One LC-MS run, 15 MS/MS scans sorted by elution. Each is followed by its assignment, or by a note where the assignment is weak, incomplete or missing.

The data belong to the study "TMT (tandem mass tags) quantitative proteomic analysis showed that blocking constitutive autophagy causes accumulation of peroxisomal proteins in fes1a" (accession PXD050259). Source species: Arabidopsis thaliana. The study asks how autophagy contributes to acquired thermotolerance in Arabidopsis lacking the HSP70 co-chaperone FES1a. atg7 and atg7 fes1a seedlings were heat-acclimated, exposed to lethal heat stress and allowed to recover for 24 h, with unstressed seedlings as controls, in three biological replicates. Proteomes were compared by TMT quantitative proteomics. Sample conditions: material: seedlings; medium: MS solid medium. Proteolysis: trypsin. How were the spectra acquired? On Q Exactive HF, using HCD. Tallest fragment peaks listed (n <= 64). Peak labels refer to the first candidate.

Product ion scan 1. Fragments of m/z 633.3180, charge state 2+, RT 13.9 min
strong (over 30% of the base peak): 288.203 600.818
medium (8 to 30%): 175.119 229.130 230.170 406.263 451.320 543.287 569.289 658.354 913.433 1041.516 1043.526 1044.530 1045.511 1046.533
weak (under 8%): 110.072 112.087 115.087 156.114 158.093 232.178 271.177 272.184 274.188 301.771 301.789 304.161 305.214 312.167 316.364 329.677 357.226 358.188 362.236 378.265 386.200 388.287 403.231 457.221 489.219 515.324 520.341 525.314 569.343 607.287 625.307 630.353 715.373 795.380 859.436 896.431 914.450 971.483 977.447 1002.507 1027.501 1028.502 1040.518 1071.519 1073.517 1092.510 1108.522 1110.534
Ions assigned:
  110.072 H immonium
  112.087 R-NH3 immonium
  158.093 y1-NH3
  175.119 y1
  271.177 y2-NH3
  288.203 y2
  305.214 tag ion
  358.188 b4++
  378.265 a1
  386.200 y3-NH3
  403.231 y3
  406.263 b1
  489.219 b6++
  515.324 a2
  525.314 b2-H2O
  543.287 y5-CH4SO
  600.818 precursor-CH4SO++
  607.287 y5
  630.353 a3
  658.354 b3
  715.373 b4
  795.380 y7-CH4SO
  913.433 b6-CH4SO
  977.447 b6
Putative peptide: [TMTpro]-THDGM[Oxidation]DLR as its M+1 isotope
Est. probability: 99%
Formula: C45[13C]7H86N14[15N]2O18S
Calculated monoisotopic mass: 1263.6202 Da

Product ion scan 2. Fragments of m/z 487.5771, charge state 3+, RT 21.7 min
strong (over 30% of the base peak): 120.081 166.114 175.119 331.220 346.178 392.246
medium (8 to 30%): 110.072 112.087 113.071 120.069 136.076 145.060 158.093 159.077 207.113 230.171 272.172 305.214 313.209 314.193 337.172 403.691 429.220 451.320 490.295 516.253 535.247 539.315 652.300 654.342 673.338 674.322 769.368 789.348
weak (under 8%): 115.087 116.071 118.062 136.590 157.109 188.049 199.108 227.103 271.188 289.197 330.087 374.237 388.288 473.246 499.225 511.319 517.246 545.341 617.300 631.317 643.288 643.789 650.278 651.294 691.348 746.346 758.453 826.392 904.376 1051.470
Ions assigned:
  112.087 R-NH3 immonium
  120.081 F immonium
  157.109 y1-H2O
  158.093 y1-NH3
  159.077 internal GT
  166.114 y2++
  175.119 y1
  305.214 tag ion
  313.209 y2-H2O
  314.193 y2-NH3
  331.220 y2
  337.172 y6-H2O++
  346.178 y6++
  392.246 b1
  403.691 y7++
  429.220 y3-NH3
  511.319 a2
  516.253 y4-NH3
  539.315 b2
  617.300 y5-NH3
  654.342 b3
  673.338 y6-H2O
  674.322 y6-NH3
  691.348 y6
  769.368 b4
  789.348 y7-NH3
  826.392 b5
  904.376 y8-NH3
Putative peptide: [TMTpro]-SFDDGTSDRR as its M+1 isotope
Est. probability: 99%
Formula: C53[13C]7H95N17[15N]2O23
Calculated monoisotopic mass: 1458.7024 Da

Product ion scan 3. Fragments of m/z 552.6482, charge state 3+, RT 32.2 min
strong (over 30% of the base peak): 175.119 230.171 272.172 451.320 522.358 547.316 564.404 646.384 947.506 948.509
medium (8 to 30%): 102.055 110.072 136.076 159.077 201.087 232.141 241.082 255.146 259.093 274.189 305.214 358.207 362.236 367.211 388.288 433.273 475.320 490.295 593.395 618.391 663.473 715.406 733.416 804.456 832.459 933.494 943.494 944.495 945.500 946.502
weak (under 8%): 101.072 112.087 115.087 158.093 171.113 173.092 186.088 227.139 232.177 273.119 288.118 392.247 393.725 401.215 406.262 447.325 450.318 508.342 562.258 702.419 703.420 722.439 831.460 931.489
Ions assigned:
  101.072 Q immonium
  102.055 E immonium
  288.118 internal SAE
  305.214 tag ion
  433.273 b1
  451.320 y1
  490.295 b2
  522.358 y2
  547.316 b3
  593.395 y3
  618.391 a4
  646.384 b4
  715.406 b5-H2O
  722.439 y4
  733.416 b5
  804.456 b6
  933.494 b7
Putative peptide: [TMTpro]-QGGVSAEEAAK[TMTpro] as its M+1 isotope
Est. probability: 99%
Formula: C58[13C]14H121N15[15N]4O24
Calculated monoisotopic mass: 1653.9183 Da

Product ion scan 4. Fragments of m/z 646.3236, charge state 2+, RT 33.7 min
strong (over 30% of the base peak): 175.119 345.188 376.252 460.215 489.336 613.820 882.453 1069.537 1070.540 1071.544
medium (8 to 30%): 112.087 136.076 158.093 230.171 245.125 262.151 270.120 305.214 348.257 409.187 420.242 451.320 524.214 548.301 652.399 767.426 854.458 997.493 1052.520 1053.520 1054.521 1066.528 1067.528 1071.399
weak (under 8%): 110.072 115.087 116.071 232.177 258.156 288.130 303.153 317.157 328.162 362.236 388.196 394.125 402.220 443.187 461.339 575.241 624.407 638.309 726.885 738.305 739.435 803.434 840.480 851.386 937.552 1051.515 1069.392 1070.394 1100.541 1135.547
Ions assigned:
  112.087 R-NH3 immonium
  136.076 Y immonium
  158.093 y1-NH3
  175.119 y1
  245.125 y2-NH3
  262.151 y2
  305.214 tag ion
  345.188 y3-CH4SO
  348.257 a1
  376.252 b1
  394.125 internal YDD
  409.187 y3
  460.215 y4-CH4SO
  461.339 a2
  489.336 b2
  524.214 y4
  575.241 y5-CH4SO
  613.820 precursor-CH4SO++
  624.407 a3
  652.399 b3
  738.305 y6-CH4SO
  739.435 a4
  767.426 b4
  851.386 y7-CH4SO
  854.458 a5
  882.453 b5
  1052.520 b7-CH4SO
  1053.520 b7-CH4SO 13C
  1054.521 b7-CH4SO 13C2
Putative peptide: [TMTpro]-ALYDDM[Oxidation]SR as its M+1 isotope
Est. probability: 99%
Formula: C48[13C]7H88N12[15N]2O19S
Calculated monoisotopic mass: 1289.6246 Da

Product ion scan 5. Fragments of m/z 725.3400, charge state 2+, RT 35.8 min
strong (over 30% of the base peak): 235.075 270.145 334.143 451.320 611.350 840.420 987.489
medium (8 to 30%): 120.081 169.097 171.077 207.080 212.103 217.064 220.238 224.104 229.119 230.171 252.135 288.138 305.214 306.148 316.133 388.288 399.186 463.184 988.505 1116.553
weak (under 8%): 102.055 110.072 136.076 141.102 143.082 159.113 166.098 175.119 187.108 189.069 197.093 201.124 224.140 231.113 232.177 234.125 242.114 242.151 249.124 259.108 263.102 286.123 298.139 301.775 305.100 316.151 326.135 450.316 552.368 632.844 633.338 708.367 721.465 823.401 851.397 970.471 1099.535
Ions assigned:
  102.055 E immonium
  120.081 F immonium
  159.113 internal SV-CO
  169.097 internal SV-H2O
  171.077 b2-CH4SO
  187.108 internal SV
  201.124 internal VE-CO
  207.080 a2
  217.064 b2-H2O
  229.119 internal VE
  235.075 b2
  263.102 internal FD
  270.145 b3-CH4SO
  298.139 internal SVE-H2O
  305.214 tag ion
  306.148 a3
  316.133 b3-H2O
  316.151 internal SVE
  334.143 b3
  399.186 b4-CH4SO
  451.320 y1
  463.184 b4
  611.350 y2
  708.367 y3-NH3
  823.401 y4-NH3
  840.420 y4
  970.471 y5-NH3
  987.489 y5
Putative peptide: M[Oxidation]SVEFDNC[Carbamidomethyl]K[TMTpro]
Est. probability: 99%
Formula: C54[13C]7H97N13[15N]2O21S2
Calculated monoisotopic mass: 1448.6600 Da

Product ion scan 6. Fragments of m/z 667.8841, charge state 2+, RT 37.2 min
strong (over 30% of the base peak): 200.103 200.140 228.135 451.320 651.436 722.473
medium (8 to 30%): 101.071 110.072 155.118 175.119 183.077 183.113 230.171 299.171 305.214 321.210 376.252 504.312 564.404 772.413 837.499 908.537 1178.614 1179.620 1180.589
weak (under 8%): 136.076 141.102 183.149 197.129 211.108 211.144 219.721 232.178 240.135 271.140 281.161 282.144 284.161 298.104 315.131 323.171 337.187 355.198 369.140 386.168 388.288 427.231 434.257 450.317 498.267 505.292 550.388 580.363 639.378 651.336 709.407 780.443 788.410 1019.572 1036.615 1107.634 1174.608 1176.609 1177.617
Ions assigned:
  101.071 Q immonium
  200.103 internal AQ
  200.140 a2
  211.108 b2-NH3
  228.135 b2
  271.140 internal AQA
  281.161 b3-H2O
  282.144 b3-NH3
  299.171 b3
  305.214 tag ion
  315.131 internal QAD
  386.168 internal AQAD
  427.231 b4
  451.320 y1
  498.267 b5
  564.404 y2
  651.436 y3
  722.473 y4
  837.499 y5
  908.537 y6
  1019.572 y7-NH3
  1107.634 y8
Putative peptide: NIAQADASIK[TMTpro]
Est. probability: 99%
Formula: C51[13C]7H100N14[15N]2O19
Calculated monoisotopic mass: 1333.7526 Da

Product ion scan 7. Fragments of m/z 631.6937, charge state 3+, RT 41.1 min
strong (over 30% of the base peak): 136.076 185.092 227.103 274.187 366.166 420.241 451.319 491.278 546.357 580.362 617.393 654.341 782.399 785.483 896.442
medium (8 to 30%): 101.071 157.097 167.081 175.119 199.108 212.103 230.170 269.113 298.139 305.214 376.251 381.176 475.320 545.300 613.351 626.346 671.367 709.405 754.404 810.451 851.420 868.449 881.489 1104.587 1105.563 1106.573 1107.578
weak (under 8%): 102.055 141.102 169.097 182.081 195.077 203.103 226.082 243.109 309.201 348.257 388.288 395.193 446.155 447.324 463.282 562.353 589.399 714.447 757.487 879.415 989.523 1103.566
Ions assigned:
  102.055 E immonium
  298.139 internal APE
  305.214 tag ion
  348.257 a1
  376.251 b1
  395.193 internal PAPE
  447.324 a2
  451.319 y1
  475.320 b2
  546.357 b3
  562.353 y2-H2O
  580.362 y2
  589.399 a4
  617.393 b4
  709.405 y3
  714.447 b5
  757.487 a6
  785.483 b6
  810.451 y4
  881.489 y5
  1107.578 y7
Putative peptide: [TMTpro]-AVAAPAPEATEEK[TMTpro] as its M+1 isotope
Est. probability: 99%
Formula: C71[13C]14H140N16[15N]4O27
Calculated monoisotopic mass: 1891.0548 Da

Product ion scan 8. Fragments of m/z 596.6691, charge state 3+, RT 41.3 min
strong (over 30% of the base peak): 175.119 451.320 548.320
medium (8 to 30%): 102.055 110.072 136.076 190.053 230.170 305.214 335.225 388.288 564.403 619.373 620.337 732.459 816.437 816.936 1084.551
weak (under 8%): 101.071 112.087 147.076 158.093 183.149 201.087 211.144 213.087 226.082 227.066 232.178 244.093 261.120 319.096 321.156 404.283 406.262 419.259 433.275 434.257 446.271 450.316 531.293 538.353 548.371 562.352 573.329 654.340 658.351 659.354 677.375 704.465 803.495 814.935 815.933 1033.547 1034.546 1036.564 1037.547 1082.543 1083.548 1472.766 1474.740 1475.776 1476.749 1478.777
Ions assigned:
  102.055 E immonium
  112.087 R-NH3 immonium
  136.076 Y immonium
  158.093 y1-NH3
  175.119 y1
  305.214 tag ion
  321.156 y2-NH3
  406.262 a1
  434.257 b1
  531.293 y4-NH3
  548.320 y4
  620.337 b5++
  677.375 y8++
Putative peptide: [TMTpro]-EEK[TMTpro]EDPLYR as its M+1 isotope
Est. probability: 30%

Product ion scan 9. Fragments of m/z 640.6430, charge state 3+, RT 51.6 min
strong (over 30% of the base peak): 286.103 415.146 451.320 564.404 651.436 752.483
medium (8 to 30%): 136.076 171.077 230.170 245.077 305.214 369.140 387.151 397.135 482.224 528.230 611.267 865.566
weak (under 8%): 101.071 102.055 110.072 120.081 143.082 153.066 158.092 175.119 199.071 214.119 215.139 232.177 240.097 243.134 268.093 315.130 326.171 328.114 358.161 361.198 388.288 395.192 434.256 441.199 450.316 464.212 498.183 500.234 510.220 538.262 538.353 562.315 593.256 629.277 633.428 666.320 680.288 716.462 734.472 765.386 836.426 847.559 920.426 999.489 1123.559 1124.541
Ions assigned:
  101.071 Q immonium
  102.055 E immonium
  120.081 F immonium
  136.076 Y immonium
  158.092 y1-NH3
  175.119 y1
  305.214 tag ion
  434.256 b1
  538.262 y4
  562.315 b2
  666.320 y5
  765.386 y6
  836.426 y7
  920.426 b5
  999.489 y8
Putative peptide: [TMTpro]-EQQDDYAVQSFER as its M+1 isotope
Est. probability: 90%
Formula: C76[13C]7H124N20[15N]2O30
Calculated monoisotopic mass: 1917.9029 Da

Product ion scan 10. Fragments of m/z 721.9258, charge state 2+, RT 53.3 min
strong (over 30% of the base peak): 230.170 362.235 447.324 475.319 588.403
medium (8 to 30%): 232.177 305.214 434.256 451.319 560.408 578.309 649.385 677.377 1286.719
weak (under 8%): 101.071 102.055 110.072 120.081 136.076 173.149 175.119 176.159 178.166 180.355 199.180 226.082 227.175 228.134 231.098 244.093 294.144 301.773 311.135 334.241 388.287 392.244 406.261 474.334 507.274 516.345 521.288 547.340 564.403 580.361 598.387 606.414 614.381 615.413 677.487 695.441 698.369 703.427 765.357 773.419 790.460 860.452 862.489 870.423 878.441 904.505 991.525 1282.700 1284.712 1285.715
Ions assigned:
  102.055 E immonium
  305.214 tag ion
  392.244 b1
  451.319 y1
  507.274 b2
  564.403 y2
  677.487 y3
  765.357 b4
  878.441 b5
  991.525 b6
Putative peptide: [TMTpro]-SDEELLK[TMTpro] as its M+1 isotope
Est. probability: 45%

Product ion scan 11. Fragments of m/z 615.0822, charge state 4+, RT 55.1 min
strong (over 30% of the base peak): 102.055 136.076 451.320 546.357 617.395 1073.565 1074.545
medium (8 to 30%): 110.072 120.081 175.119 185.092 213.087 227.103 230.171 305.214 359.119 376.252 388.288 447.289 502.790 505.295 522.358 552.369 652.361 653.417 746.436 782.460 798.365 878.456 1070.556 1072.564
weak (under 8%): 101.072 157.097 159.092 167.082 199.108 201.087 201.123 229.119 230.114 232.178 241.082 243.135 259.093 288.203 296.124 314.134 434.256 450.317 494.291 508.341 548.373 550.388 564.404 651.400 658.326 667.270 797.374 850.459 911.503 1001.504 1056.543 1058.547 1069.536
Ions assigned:
  101.072 Q immonium
  102.055 E immonium
  305.214 tag ion
  359.119 internal NDE
  376.252 b1
  447.289 b2
  451.320 y1
  546.357 b3
  552.369 y2
  617.395 b4
  653.417 y3
  746.436 b5
  782.460 y4
  911.503 y5
  1072.564 b8-NH3
  1073.565 b8-NH3 13C
Putative peptide: [TMTpro]-AAVAETQNDEVIEETTK[TMTpro] as its M+1 isotope
Est. probability: 98%
Formula: C92[13C]14H176N22[15N]4O39
Calculated monoisotopic mass: 2455.2939 Da

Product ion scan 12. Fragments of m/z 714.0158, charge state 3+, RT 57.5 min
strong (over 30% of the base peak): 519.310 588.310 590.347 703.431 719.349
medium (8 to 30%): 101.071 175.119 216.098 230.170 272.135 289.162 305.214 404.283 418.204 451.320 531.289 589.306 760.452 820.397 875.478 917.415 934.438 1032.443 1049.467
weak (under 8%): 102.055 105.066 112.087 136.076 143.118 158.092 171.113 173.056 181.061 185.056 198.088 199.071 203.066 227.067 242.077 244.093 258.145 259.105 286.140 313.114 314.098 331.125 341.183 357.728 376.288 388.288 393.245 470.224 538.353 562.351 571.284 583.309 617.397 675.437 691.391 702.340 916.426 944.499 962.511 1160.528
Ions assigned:
  101.071 Q immonium
  102.055 E immonium
  112.087 R-NH3 immonium
  143.118 internal LG-CO
  158.092 y1-NH3
  171.113 internal LG
  173.056 internal GD
  175.119 y1
  185.056 internal DS-H2O
  198.088 internal SQ-H2O
  203.066 internal DS
  216.098 internal SQ
  244.093 internal QD
  272.135 y2-NH3
  286.140 internal LGD
  289.162 y2
  305.214 tag ion
  313.114 internal DSQ-H2O
  331.125 internal DSQ
  376.288 a1
  404.283 b1
  418.204 y3
  519.310 b2
  531.289 y4
  562.351 a3
  571.284 y5-NH3
  588.310 y5
  590.347 b3
  675.437 a4
  703.431 b4
  719.349 y6
  760.452 b5
  820.397 y7
  875.478 b6
  916.426 y8-H2O
  917.415 y8-NH3
  934.438 y8
  944.499 b7-H2O
  962.511 b7
  1032.443 y9-NH3
  1049.467 y9
Putative peptide: [TMTpro]-VDALGDSQDNTMGLENR as its M+1 isotope
Est. probability: 99%
Formula: C80[13C]7H144N24[15N]2O34S
Calculated monoisotopic mass: 2138.0235 Da

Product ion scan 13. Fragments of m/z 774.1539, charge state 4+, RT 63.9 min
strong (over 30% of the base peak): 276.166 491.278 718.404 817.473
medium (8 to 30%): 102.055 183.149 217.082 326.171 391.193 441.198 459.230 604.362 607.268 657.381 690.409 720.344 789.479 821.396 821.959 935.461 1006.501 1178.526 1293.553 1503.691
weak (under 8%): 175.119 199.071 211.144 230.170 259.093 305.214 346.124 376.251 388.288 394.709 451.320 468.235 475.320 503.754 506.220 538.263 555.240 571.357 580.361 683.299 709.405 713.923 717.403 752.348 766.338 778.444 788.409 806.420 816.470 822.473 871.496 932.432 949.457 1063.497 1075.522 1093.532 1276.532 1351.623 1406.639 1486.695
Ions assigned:
  102.055 E immonium
  305.214 tag ion
  346.124 internal SEE
  451.320 y1
  475.320 b2
  571.357 y4++
  580.361 y2
  604.362 b3
  657.381 y6++
  709.405 y3
  713.923 y7++
  778.444 y8++
  788.409 b5-H2O
  806.420 b5
  821.959 y9++
  871.496 y10++
  935.461 b6
  1006.501 b7
  1075.522 b8-H2O
  1093.532 b8
  1351.623 b10
Putative peptide: [TMTpro]-GIEDSEASEEVSEIGDK[TMTpro]EEK[TMTpro] as its M+1 isotope
Est. probability: 99%
Formula: C112[13C]21H217N25[15N]6O51
Calculated monoisotopic mass: 3091.5866 Da

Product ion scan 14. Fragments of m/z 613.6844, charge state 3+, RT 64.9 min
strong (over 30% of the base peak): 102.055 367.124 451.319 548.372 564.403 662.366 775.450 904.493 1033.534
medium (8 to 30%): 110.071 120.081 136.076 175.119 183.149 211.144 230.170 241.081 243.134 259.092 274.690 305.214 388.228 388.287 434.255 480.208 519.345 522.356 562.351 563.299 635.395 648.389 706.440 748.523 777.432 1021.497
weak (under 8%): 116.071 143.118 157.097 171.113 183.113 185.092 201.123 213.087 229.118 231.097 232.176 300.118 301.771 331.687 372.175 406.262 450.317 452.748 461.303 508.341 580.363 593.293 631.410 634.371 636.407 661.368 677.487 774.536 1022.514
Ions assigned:
  102.055 E immonium
  143.118 internal VA-CO
  157.097 internal SP-CO
  171.113 internal VA
  185.092 internal SP
  201.123 internal EV-CO
  229.118 internal EV
  231.097 internal EE-CO
  241.081 internal EE-H2O
  243.134 internal IE
  259.092 internal EE
  274.690 y2++
  305.214 tag ion
  372.175 internal IEE
  406.262 a1
  434.255 b1
  451.319 y1
  548.372 y2
  563.299 b2
  634.371 a3
  662.366 b3
  706.440 y4
  775.450 b4
  904.493 b5
  1033.534 b6
Putative peptide: [TMTpro]-EEVIEEVASPK[TMTpro] as its M+1 isotope
Est. probability: 99%
Formula: C69[13C]14H138N14[15N]4O27
Calculated monoisotopic mass: 1837.0330 Da

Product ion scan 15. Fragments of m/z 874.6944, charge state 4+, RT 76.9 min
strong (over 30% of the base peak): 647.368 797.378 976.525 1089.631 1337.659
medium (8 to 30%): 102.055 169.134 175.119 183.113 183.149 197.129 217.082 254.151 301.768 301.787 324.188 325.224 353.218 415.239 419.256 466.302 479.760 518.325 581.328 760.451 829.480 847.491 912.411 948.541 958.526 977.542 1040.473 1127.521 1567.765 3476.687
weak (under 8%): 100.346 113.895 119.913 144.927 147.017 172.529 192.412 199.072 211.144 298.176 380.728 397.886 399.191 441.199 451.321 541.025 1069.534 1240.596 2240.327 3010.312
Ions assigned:
  102.055 E immonium
  169.134 internal PV-CO
  175.119 y1
  183.149 internal LP-CO
  197.129 internal PV
  199.072 internal SE-H2O
  211.144 internal LP
  217.082 internal SE
  254.151 internal PVG
  298.176 internal PLS
  353.218 internal PVGV
  399.191 y7++
  419.256 b1
  466.302 internal PVGVI
  518.325 b2
  581.328 internal PVGVID
  647.368 b3
  760.451 b4
  797.378 y7
  829.480 b5-H2O
  847.491 b5
  912.411 y8
  958.526 b6-H2O
  976.525 b6
  1040.473 y9
  1089.631 b7
  1240.596 y11
  1337.659 y12
Putative peptide: [TMTpro]-NVELSELPVGVIDEETQPLSQDPSSSYTR as its M+2 isotope
Est. probability: 90%
Formula: C144[13C]7H242N36[15N]2O56
Calculated monoisotopic mass: 3492.7432 Da